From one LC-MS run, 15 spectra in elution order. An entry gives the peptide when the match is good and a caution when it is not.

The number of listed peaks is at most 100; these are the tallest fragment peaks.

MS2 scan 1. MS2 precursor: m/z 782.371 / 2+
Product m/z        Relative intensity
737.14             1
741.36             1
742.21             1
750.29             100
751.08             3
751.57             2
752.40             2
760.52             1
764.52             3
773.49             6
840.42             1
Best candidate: [TMT6plex]-GAC[Carbamidomethyl]HGQTGM[Oxidation]FPR (60%)
Identified fragments: 773.49 = prec-H2O++

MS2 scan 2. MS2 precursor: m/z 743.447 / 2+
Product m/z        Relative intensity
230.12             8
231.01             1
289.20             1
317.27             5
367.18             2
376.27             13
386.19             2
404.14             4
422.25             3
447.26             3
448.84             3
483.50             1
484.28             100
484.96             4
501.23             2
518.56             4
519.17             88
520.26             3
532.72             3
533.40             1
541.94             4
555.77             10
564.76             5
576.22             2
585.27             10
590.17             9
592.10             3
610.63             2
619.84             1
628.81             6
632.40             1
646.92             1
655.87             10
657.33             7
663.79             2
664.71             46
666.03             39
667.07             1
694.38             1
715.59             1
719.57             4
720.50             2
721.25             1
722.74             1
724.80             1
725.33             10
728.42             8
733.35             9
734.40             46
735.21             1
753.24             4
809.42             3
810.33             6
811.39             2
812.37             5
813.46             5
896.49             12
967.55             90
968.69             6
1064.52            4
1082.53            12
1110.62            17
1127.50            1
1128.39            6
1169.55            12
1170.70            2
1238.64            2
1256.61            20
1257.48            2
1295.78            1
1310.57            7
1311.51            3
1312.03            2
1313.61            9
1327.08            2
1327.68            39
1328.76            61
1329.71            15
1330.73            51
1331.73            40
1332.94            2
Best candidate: [TMT6plex]-SSDAYK[TMT6plex]K[TMT6plex] (99%)
Identified fragments: 376.27 = y1, 733.35 = y2, 896.49 = y3, 967.55 = y4, 484.28 = y4++, 1082.53 = y5, 541.94 = y5++, 1169.55 = y6, 585.27 = y6++, 404.14 = b2, 519.17 = b3, 590.17 = b4, 753.24 = b5, 1110.62 = b6, 555.77 = b6++, 1064.52 = y5-H2O, 532.72 = y5-H2O++, 725.33 = a5, 734.40 = prec-H2O++, 520.26 = b3 13C, 968.69 = y4 13C, 1170.70 = y6 13C

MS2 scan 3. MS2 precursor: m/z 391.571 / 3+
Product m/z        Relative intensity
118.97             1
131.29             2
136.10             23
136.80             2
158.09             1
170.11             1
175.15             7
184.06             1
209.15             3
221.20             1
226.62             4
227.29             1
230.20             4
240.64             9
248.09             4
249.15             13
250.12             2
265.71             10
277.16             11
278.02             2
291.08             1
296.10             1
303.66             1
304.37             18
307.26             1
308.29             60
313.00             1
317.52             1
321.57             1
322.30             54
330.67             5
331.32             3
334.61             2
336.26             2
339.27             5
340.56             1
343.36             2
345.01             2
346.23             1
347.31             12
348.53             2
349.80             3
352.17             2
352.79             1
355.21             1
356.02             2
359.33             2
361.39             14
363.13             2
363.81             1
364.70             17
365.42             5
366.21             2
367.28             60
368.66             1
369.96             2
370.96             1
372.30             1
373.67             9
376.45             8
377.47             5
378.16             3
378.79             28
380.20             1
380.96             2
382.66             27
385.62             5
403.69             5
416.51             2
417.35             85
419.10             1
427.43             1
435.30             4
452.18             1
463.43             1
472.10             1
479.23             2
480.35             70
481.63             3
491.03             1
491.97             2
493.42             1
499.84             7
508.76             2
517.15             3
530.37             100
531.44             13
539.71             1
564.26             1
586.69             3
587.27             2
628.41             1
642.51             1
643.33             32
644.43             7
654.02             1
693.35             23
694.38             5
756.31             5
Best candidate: [TMT6plex]-HLYILER (99%)
Identified fragments: 175.15 = y1, 304.37 = y2, 417.35 = y3, 209.15 = y3++, 530.37 = y4, 265.71 = y4++, 693.35 = y5, 347.31 = y5++, 403.69 = y6++, 367.28 = b1, 480.35 = b2, 240.64 = b2++, 643.33 = b3, 322.30 = b3++, 378.79 = b4++, 435.30 = b5++, 499.84 = b6++, 339.27 = a1, 136.10 = immonium Y, 531.44 = y4 13C, 644.43 = b3 13C, 694.38 = y5 13C

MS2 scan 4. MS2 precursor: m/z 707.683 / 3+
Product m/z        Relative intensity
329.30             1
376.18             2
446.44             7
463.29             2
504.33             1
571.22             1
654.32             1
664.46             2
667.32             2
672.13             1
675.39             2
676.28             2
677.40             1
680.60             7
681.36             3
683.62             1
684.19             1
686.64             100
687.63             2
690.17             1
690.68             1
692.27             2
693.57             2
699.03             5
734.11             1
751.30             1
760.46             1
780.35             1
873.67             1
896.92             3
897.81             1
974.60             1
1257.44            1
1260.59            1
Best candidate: [TMT6plex]-M[Oxidation]TNPAIQNDFSYYRR (90%)
Identified fragments: 446.44 = y6++, 680.60 = b10-H2O++

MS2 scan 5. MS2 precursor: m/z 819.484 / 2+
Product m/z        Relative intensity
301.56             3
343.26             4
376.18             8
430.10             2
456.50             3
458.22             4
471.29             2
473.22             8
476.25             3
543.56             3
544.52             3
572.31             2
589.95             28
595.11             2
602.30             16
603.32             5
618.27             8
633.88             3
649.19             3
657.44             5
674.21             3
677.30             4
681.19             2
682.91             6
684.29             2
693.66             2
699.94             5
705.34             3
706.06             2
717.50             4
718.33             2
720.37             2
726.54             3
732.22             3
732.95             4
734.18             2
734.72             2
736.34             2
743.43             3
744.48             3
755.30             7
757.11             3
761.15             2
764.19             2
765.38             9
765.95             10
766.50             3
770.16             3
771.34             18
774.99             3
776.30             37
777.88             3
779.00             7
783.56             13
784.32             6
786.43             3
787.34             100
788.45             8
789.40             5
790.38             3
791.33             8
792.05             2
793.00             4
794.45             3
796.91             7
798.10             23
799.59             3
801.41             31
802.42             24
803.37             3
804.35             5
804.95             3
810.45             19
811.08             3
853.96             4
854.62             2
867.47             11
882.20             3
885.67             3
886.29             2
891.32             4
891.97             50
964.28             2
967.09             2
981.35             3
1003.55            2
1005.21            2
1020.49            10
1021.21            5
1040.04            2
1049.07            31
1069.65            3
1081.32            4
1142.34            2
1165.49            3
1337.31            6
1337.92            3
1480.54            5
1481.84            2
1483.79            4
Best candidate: [TMT6plex]-LQSVNPPEAPK[TMT6plex] (90%)
Identified fragments: 376.18 = y1, 473.22 = y2, 867.47 = y6, 343.26 = b1, 471.29 = b2, 657.44 = b4, 771.34 = b5, 1165.49 = b9, 810.45 = prec-H2O++

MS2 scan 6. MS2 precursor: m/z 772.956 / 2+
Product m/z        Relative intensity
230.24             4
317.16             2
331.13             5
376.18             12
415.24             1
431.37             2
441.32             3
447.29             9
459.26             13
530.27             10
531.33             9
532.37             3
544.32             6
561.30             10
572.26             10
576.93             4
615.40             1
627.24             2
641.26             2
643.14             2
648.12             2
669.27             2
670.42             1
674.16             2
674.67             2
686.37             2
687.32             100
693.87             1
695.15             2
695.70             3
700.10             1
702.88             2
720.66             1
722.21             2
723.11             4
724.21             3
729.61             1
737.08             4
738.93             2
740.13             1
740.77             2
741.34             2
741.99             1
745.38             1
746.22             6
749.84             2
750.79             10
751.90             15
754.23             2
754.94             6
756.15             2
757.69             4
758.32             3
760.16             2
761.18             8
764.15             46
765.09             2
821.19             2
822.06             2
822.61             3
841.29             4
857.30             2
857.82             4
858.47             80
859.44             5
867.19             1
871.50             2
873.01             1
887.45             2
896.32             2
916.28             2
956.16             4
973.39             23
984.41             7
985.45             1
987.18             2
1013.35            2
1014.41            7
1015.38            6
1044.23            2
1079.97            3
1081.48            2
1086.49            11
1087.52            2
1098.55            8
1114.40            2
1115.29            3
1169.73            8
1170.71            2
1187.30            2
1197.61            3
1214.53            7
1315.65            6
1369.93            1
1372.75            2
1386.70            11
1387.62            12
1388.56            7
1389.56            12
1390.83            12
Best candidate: [TMT6plex]-TQIDSPLNAK[TMT6plex] (98%)
Identified fragments: 376.18 = y1, 447.29 = y2, 561.30 = y3, 858.47 = y6, 973.39 = y7, 1086.49 = y8, 1214.53 = y9, 331.13 = b1, 459.26 = b2, 572.26 = b3, 687.32 = b4, 871.50 = b6, 984.41 = b7, 1098.55 = b8, 1197.61 = y9-NH3, 441.32 = b2-H2O, 669.27 = b4-H2O, 1081.48 = b8-NH3, 431.37 = a2, 764.15 = prec-H2O++, 859.44 = y6 13C, 985.45 = b7 13C, 1087.52 = y8 13C

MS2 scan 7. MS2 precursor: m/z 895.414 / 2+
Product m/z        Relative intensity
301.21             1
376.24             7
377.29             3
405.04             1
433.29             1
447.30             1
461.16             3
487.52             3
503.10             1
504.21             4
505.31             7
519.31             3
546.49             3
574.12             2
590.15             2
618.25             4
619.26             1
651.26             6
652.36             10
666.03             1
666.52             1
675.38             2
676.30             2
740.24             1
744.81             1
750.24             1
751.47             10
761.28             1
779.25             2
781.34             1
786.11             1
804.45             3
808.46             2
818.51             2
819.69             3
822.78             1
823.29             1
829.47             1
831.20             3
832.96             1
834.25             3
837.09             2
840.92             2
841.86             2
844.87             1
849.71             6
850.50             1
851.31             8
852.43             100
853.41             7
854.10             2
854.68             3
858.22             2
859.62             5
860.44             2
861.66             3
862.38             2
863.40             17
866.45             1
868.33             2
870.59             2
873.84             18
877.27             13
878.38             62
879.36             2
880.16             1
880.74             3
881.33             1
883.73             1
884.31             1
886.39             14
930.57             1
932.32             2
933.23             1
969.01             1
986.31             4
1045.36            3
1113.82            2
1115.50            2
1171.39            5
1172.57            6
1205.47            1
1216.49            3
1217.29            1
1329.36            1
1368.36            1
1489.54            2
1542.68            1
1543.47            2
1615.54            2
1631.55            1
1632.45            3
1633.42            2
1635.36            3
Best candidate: [TMT6plex]-AC[Carbamidomethyl]ITEQLC[Carbamidomethyl]YSC[Carbamidomethyl]R (90%)
Identified fragments: 858.22 = y6, 986.31 = y7, 1115.50 = y8, 1216.49 = y9, 1489.54 = y11, 461.16 = b2, 675.38 = b4, 804.45 = b5, 932.32 = b6, 1045.36 = b7, 546.49 = a3, 886.39 = prec-H2O++, 933.23 = b6 13C, 1217.29 = y9 13C

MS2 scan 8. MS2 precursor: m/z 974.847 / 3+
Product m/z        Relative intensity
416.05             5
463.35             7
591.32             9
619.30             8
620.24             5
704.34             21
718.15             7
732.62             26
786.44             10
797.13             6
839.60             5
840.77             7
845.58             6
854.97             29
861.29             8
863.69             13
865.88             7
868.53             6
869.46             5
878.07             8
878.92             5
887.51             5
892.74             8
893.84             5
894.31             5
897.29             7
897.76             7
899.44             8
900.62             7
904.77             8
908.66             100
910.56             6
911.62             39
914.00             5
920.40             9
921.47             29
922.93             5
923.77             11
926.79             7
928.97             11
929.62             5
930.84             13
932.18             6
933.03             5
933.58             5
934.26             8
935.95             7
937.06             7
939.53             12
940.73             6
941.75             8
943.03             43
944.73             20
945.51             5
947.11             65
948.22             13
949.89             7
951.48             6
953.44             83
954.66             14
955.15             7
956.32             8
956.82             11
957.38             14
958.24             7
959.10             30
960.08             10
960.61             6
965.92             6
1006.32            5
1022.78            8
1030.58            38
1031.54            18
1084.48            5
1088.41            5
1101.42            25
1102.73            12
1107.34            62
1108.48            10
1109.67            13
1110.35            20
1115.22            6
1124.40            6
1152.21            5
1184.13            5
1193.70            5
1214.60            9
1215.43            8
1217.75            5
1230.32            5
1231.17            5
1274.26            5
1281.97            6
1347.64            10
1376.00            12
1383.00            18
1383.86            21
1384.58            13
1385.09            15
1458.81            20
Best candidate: [TMT6plex]-MEEVC[Carbamidomethyl]GGDK[TMT6plex]PFLAPNDLQSK[TMT6plex] (99%)
Identified fragments: 463.35 = y2, 591.32 = y3, 704.34 = y4, 933.58 = y6, 1030.58 = y7, 1101.42 = y8, 1214.60 = y9, 1458.81 = y11, 908.66 = y12++, 965.92 = y13++, 619.30 = b3, 718.15 = b4, 1107.34 = b8, 911.62 = b12++, 947.11 = b13++, 1110.35 = b16++, 1274.26 = b19++, 1084.48 = y8-NH3, 854.97 = b11++ or y19+++, 1031.54 = y7 13C, 1108.48 = b8 13C, 1215.43 = y9 13C

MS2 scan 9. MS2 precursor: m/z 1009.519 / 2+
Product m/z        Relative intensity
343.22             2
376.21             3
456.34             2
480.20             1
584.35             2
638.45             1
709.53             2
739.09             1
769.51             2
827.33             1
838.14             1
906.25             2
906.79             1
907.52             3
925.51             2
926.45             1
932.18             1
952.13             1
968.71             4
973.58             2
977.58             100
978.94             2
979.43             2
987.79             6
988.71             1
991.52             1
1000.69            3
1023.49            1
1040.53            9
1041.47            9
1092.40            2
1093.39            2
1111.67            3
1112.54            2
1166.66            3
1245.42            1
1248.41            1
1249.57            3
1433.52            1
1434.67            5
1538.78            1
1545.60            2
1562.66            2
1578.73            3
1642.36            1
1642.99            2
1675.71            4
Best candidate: [TMT6plex]-M[Oxidation]TTC[Carbamidomethyl]ISLQEAFDK[TMT6plex] (90%)
Identified fragments: 376.21 = y1, 638.45 = y3, 1166.66 = y8, 1000.69 = prec-H2O++

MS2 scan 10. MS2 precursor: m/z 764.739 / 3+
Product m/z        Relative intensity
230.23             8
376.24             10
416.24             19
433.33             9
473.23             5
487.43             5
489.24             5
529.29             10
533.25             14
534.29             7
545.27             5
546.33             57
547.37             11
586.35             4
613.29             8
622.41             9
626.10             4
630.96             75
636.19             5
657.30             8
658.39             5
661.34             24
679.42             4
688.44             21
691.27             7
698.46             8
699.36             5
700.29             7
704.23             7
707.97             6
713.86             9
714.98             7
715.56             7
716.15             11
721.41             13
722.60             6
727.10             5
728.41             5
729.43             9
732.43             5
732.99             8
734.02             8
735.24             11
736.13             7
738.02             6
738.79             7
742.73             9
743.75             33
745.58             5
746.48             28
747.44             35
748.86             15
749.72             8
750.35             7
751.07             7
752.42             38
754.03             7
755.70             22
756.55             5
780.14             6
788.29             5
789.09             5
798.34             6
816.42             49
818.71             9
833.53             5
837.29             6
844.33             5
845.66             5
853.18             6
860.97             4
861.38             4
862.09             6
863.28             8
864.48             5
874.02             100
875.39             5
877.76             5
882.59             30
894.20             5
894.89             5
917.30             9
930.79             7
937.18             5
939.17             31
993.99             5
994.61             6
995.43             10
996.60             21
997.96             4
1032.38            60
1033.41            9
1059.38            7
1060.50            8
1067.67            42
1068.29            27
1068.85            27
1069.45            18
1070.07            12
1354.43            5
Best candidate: [TMT6plex]-WIGAMEDQLRSDDLGK[TMT6plex] (99%)
Identified fragments: 376.24 = y1, 433.33 = y2, 546.33 = y3, 661.34 = y4, 863.28 = y6, 630.96 = y9++, 688.44 = y10++, 818.71 = y12++, 882.59 = y14++, 939.17 = y15++, 416.24 = b1, 529.29 = b2, 586.35 = b3, 657.30 = b4, 788.29 = b5, 917.30 = b6, 1032.38 = b7, 715.56 = b10++, 816.42 = b12++, 874.02 = b13++, 547.37 = y3 13C, 1033.41 = b7 13C

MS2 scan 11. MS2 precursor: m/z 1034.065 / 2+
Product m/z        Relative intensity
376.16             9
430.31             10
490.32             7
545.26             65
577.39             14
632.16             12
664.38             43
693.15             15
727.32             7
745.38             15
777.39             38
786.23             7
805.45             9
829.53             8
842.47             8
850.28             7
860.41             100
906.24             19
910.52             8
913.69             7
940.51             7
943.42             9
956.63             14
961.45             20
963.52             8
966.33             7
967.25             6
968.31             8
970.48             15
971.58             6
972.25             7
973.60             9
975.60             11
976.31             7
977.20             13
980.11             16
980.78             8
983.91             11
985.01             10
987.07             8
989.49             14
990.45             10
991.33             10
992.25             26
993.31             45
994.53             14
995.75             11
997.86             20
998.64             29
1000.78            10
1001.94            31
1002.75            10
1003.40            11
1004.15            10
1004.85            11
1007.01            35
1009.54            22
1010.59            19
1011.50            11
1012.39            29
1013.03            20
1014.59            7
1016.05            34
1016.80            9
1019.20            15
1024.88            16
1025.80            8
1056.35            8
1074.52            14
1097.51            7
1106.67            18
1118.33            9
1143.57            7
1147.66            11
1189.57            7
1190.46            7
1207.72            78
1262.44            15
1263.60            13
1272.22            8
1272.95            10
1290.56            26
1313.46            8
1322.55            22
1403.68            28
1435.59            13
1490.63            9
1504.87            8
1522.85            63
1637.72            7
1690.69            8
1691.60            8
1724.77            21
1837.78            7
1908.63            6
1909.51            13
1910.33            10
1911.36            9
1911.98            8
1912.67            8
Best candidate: [TMT6plex]-LSDSLDTLSEISSNK[TMT6plex] (99%)
Identified fragments: 376.16 = y1, 490.32 = y2, 577.39 = y3, 664.38 = y4, 777.39 = y5, 906.24 = y6, 993.31 = y7, 1106.67 = y8, 1207.72 = y9, 1322.55 = y10, 1435.59 = y11, 1522.85 = y12, 1637.72 = y13, 1724.77 = y14, 430.31 = b2, 545.26 = b3, 632.16 = b4, 745.38 = b5, 860.41 = b6, 961.45 = b7, 1074.52 = b8, 1290.56 = b10, 1403.68 = b11, 1490.63 = b12, 1189.57 = y9-H2O, 727.32 = b5-H2O, 842.47 = b6-H2O, 943.42 = b7-H2O, 1056.35 = b8-H2O, 1143.57 = b9-H2O, 1024.88 = prec-H2O++

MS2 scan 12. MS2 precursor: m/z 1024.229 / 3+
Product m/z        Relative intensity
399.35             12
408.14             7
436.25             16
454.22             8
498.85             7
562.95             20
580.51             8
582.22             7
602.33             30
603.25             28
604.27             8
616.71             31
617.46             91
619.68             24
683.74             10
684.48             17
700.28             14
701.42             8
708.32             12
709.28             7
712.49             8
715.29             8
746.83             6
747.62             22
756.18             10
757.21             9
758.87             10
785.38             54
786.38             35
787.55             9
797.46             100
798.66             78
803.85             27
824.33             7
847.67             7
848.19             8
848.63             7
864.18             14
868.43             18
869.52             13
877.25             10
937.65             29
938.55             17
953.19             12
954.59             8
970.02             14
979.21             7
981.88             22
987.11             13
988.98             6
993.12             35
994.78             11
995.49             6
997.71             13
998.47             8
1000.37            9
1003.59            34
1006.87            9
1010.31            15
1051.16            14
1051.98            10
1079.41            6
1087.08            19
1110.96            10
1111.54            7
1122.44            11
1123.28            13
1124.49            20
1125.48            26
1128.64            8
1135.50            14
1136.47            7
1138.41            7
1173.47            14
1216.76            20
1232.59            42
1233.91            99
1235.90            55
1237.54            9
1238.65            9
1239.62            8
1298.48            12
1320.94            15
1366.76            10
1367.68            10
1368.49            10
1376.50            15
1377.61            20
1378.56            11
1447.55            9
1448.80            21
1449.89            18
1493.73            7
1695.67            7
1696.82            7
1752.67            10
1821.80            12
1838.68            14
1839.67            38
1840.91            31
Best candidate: [TMT6plex]-ALELEPLELEGSLAGSPPGLAPPPPPHR (99%)
Identified fragments: 700.28 = y6, 797.46 = y7, 399.35 = y7++, 868.43 = y8, 1135.50 = y11, 1232.59 = y12, 616.71 = y12++, 1447.55 = y15, 824.33 = y17++, 785.38 = b5, 995.49 = b7, 1124.49 = b8, 1237.54 = b9, 1366.76 = b10, 712.49 = b11++, 848.19 = b14++, 1448.80 = b27++, 715.29 = y15-H2O++, 1128.64 = b21-H2O++, 701.42 = y6 13C, 786.38 = b5 13C, 869.52 = y8 13C, 1136.47 = y11 13C, 1238.65 = b9 13C, 1367.68 = b10 13C

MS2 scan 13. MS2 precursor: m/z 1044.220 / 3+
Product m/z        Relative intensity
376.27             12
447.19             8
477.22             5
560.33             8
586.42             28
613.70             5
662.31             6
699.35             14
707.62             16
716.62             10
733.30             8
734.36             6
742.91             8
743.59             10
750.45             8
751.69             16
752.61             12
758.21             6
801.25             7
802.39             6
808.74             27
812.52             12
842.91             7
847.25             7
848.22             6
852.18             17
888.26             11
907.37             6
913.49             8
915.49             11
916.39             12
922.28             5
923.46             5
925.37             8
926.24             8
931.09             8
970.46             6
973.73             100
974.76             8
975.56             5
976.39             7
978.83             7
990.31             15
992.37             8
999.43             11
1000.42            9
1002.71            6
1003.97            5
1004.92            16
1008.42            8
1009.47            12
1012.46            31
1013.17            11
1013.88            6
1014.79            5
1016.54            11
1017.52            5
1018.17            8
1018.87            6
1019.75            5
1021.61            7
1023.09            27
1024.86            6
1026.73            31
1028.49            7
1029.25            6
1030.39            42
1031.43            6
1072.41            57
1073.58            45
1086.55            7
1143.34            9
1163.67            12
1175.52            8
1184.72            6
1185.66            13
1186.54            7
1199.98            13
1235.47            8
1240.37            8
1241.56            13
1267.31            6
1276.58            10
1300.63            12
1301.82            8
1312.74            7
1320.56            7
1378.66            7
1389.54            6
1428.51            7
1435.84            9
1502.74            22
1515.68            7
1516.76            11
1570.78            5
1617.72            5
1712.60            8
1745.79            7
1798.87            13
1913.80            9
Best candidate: [TMT6plex]-TRSPDVISSASTALSQDIPEIASEALSR (99%)
Identified fragments: 662.31 = y6, 733.30 = y7, 1072.41 = y10, 1185.66 = y11, 1300.63 = y12, 1428.51 = y13, 1515.68 = y14, 716.62 = b12++, 1502.74 = b13, 808.74 = b14++, 852.18 = b15++, 916.39 = b16++, 973.73 = b17++, 1030.39 = b18++, 1143.34 = b20++, 1199.98 = b21++, 1235.47 = b22++, 1378.66 = b25++, 1312.74 = b11-H2O, 842.91 = b15-H2O++, 1073.58 = y10 13C, 1186.54 = y11 13C, 1301.82 = y12 13C

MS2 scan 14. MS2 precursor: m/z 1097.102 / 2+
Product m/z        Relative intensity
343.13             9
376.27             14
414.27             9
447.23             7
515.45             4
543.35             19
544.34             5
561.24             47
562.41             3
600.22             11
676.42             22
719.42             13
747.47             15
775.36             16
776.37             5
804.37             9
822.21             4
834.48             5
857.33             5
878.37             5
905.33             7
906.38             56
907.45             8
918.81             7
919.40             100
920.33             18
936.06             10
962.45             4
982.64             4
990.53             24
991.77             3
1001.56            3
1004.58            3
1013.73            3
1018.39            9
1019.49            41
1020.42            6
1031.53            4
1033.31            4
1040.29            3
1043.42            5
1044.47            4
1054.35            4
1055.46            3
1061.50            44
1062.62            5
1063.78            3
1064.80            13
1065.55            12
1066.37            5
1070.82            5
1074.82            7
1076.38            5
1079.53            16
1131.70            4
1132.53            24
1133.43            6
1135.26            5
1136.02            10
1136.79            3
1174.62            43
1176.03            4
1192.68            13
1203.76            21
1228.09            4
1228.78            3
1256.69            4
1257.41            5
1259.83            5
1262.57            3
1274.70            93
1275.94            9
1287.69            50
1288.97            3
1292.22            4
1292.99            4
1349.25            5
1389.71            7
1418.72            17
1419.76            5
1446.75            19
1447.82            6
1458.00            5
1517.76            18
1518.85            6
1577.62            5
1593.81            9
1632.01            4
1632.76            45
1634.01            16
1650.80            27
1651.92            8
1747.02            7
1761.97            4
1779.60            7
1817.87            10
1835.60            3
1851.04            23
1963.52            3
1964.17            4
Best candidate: [TMT6plex]-IAEGFGDAALIMVDNAK[TMT6plex] (99%)
Identified fragments: 376.27 = y1, 447.23 = y2, 561.24 = y3, 676.42 = y4, 775.36 = y5, 906.38 = y6, 1019.49 = y7, 1132.53 = y8, 1203.76 = y9, 1274.70 = y10, 1389.71 = y11, 1446.75 = y12, 1593.81 = y13, 1650.80 = y14, 1851.04 = y16, 343.13 = b1, 414.27 = b2, 600.22 = b4, 747.47 = b5, 804.37 = b6, 919.40 = b7, 990.53 = b8, 1061.50 = b9, 1174.62 = b10, 1287.69 = b11, 1418.72 = b12, 1517.76 = b13, 1632.76 = b14, 1817.87 = b16, 1001.56 = y7-H2O, 1256.69 = y10-H2O, 1043.42 = b9-H2O, 515.45 = a3, 719.42 = a5, 962.45 = a8, 543.35 = b3 or y3-H2O, 562.41 = y3 13C, 907.45 = y6 13C, 920.33 = b7 13C, 1020.42 = y7 13C, 1044.47 = b9-H2O 13C, 1062.62 = b9 13C, 1133.43 = y8 13C, 1419.76 = b12 13C, 1447.82 = y12 13C, 1518.85 = b13 13C, 1651.92 = y14 13C

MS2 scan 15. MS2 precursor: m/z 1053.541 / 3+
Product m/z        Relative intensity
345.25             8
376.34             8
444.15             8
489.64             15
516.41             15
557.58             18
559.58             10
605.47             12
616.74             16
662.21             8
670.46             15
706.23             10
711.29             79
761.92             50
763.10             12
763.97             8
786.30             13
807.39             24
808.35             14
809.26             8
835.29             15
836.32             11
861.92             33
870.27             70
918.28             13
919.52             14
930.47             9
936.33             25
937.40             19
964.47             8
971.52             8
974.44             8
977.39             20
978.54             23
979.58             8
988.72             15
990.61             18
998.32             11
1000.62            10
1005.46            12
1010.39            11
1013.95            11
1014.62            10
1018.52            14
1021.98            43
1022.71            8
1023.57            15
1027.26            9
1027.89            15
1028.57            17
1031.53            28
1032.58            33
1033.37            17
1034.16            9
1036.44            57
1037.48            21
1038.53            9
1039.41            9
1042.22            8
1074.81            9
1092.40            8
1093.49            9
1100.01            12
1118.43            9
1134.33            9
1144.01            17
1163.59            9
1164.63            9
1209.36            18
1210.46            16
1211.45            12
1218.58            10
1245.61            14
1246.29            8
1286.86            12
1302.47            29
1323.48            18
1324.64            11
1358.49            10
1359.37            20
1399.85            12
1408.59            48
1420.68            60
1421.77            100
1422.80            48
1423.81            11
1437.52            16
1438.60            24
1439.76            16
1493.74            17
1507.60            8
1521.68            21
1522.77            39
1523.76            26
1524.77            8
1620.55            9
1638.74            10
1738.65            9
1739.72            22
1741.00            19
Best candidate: [TMT6plex]-FAEEETLC[Carbamidomethyl]IDSITPC[Carbamidomethyl]ADGIHLLVGLR (99%)
Identified fragments: 345.25 = y3, 444.15 = y4, 670.46 = y6, 807.39 = y7, 977.39 = y9, 1092.40 = y10, 1163.59 = y11, 1323.48 = y12, 1420.68 = y13, 711.29 = y13++, 1521.68 = y14, 861.92 = y16++, 706.23 = b4, 835.29 = b5, 936.33 = b6, 1209.36 = b8, 1437.52 = b10, 1738.65 = b13, 870.27 = b13++, 998.32 = b15++, 662.21 = y12++ or b9++, 918.28 = b14++ or b6-H2O, 808.35 = y7 13C, 937.40 = b6 13C, 1210.46 = b8 13C, 1324.64 = y12 13C

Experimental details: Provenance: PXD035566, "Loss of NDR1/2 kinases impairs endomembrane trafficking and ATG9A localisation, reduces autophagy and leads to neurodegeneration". The biological source of the sample is Mus musculus. Sample conditions: strain: C57BL/6J background; material: hippocampus; time: postnatal day 20; extract: total proteome (phospho-enrichment flow-through), high-pH reversed-phase fraction; tmt mix: 5 control and 5 Ndr1/2 double knockout hippocampi; fraction: high-pH fraction 4. The protease used was trypsin. Acquisition: CID on Orbitrap Eclipse. MS2 resolution: low (0.5 m/z tolerance).